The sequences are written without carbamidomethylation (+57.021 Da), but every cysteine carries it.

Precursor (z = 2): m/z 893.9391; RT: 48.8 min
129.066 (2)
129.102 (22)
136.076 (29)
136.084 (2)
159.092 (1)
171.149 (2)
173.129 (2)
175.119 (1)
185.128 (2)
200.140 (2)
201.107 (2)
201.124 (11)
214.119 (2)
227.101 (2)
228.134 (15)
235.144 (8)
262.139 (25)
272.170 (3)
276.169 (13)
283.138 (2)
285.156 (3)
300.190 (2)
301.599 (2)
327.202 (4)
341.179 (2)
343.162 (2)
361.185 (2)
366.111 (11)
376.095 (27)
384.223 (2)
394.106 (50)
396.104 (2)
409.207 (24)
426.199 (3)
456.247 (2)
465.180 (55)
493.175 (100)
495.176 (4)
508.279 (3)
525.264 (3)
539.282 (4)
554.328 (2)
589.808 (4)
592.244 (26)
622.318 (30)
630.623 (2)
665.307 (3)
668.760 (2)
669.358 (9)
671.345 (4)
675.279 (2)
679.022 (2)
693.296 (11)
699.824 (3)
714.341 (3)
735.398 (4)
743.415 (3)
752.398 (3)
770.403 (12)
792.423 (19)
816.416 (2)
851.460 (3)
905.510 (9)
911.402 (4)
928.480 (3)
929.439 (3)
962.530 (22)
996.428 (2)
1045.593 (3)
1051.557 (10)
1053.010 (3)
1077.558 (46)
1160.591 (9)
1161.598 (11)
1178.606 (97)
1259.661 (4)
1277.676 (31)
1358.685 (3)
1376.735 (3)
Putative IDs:
  CSYVVTN[+0.9840]GLGINVFKD (confidence 0.99)
Mass error: +1.6 ppm | Cleavages seen: 13 of 15 | Protein's organism: Homo sapiens
Labelled peaks: 136.076 [imm. Y] | 173.129 [int VT-CO] | 200.140 [int IN-CO] | 201.124 [int VT] | 214.119 [int NV] | 228.134 [int IN] | 262.139 [y2] | 276.169 [int FK] | 285.156 [int GIN] | 300.190 [int VVT] | 327.202 [int INV] | 343.162 [int N[+0.9840]GLG] | 361.185 [int NVF] | 384.223 [int GINV] | 409.207 [y3] | 508.279 [y4] | 539.282 [y10^2] | 589.808 [y11^2] | 622.318 [y5] | 735.398 [y6] | 770.403 [y14^2] | 792.423 [y7] | 905.510 [y8] | 962.530 [y9] | 1077.558 [y10] | 1160.591 [y11-H2O] | 1161.598 [y11-H2O+i] | 1178.606 [y11] | 1259.661 [y12-H2O] | 1277.676 [y12] | 1376.735 [y13]

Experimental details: Species sampled: Homo sapiens. Fragmentation type: HCD.